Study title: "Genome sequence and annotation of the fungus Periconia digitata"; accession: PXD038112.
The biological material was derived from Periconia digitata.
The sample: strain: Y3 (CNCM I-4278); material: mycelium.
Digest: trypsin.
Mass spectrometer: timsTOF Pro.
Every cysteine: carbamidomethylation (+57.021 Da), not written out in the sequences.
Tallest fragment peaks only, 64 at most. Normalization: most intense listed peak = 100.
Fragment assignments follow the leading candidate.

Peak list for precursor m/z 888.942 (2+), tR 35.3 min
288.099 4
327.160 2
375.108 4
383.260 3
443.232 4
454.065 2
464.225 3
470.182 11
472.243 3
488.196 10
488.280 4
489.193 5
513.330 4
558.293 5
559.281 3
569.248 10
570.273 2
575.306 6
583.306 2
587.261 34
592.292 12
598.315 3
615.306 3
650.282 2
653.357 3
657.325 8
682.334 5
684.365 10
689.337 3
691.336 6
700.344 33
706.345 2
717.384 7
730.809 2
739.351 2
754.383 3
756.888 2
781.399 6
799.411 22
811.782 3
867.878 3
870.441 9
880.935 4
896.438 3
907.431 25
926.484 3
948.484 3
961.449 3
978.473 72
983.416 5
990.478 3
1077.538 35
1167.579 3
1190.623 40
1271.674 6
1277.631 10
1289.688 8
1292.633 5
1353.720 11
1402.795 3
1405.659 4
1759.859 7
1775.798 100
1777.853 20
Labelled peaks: 464.225 = y4, 592.292 = y5 +Q, 907.431 = y8 +DTV, 978.473 = y9 +A, 1077.538 = y10 +V, 1190.623 = y11 +L, 1289.688 = y12 +V, 1402.795 = y13 +L, 375.108 = b4, 488.196 = b5 +L, 587.261 = b6 +V, 700.344 = b7 +L, 799.411 = b8 +V, 870.441 = b9 +A, 961.449 = y9-NH3, 1271.674 = y12-H2O, 470.182 = b5-H2O, 569.248 = b6-H2O, 682.334 = b7-H2O, 781.399 = b8-H2O, 1167.579 = b12-H2O, 383.260 = int VLVA
Likeliest peptide: DGDSLVLVADTVQDTTK
Chance of being right: 0.90
Mods: none
Calculated monoisotopic mass: 1775.8789 Da
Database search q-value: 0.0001
Protein match: phenylalanine--tRNA ligase (PDIGIT_LOCUS7773, A0A9W4UGQ9)
Protein positions: 130-146
Protein's organism: Periconia digitata